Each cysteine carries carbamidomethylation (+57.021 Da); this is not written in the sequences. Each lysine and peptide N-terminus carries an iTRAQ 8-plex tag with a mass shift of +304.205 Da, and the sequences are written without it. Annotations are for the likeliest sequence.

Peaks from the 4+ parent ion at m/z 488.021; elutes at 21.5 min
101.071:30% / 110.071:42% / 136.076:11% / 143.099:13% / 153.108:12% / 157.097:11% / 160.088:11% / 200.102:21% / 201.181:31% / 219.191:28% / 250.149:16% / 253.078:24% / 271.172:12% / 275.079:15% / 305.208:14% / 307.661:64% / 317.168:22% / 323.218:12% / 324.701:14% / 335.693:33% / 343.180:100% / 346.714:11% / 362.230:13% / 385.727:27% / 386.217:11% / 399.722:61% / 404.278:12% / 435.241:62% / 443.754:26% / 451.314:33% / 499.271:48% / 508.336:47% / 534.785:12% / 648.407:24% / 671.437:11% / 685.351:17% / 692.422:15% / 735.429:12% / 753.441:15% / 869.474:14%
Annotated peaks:
* 101.071 = immonium Q
* 110.071 = immonium H
* 200.102 = int AQ
* 250.149 = b2++
* 305.208 = tag ion
* 307.661 = b3++
* 324.701 = y4-H2O++
* 343.180 = b4++
* 362.230 = b1
* 399.722 = b5++
* 435.241 = b6++
* 451.314 = y1
* 499.271 = b7++
* 508.336 = y2
* 534.785 = b8++
* 685.351 = b4
* 735.429 = y5-H2O
* 753.441 = y5
* 869.474 = b6
ID: GHDAIAQAQSGTGK
Estimated confidence: 0.99
Molecular formula: C68[13C]14H137N25[15N]2O27
Share of listed intensity explained: 63%
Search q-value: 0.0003
Neutral mass: 1948.055 Da

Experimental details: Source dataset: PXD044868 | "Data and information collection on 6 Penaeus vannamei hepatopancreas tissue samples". The sample originates from Penaeus vannamei. Sample details: material: hepatopancreas; treatment: white spot syndrome virus infection; time: 12 h post infection. Proteolysis was carried out with trypsin. Spectra were acquired on Q Exactive HF.